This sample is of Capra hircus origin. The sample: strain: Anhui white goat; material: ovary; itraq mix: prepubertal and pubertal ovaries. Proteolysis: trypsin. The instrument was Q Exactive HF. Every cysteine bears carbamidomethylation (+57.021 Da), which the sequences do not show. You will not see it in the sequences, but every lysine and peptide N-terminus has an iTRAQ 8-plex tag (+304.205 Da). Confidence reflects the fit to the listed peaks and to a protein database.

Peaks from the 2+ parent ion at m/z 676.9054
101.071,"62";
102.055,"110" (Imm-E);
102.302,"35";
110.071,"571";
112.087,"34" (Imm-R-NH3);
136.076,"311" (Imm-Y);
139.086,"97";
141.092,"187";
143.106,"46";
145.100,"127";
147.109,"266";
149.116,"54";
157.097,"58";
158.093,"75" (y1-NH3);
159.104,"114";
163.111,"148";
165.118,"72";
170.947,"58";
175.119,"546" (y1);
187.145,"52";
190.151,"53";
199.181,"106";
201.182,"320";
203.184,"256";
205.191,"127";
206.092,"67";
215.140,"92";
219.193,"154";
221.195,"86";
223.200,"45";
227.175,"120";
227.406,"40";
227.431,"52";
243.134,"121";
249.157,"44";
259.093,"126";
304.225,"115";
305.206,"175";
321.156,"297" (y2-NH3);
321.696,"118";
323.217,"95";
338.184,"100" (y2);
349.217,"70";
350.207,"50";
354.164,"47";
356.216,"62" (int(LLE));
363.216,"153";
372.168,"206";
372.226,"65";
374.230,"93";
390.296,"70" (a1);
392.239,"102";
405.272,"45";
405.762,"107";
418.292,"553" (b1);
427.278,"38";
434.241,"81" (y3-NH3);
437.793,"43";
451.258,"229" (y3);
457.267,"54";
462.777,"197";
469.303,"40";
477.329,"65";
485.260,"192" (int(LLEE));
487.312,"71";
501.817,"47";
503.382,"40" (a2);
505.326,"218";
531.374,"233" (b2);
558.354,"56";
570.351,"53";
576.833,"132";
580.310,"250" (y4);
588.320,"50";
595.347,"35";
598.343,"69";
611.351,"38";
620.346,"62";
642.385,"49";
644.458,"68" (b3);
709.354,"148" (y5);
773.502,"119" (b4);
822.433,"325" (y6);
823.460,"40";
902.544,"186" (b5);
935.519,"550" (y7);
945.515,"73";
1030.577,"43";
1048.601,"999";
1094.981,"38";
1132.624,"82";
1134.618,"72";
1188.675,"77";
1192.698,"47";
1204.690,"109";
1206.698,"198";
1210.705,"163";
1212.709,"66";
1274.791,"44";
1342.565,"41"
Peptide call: LLLEEIYR
Estimated probability: 0.99
Could also be: none in contention
PTMs: only the fixed ones
Formula: C56[13C]7H105N14[15N]O17
Monoisotopic mass: 1351.8018 Da
Matched intensity: 35%
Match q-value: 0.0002
Organism: Capra hircus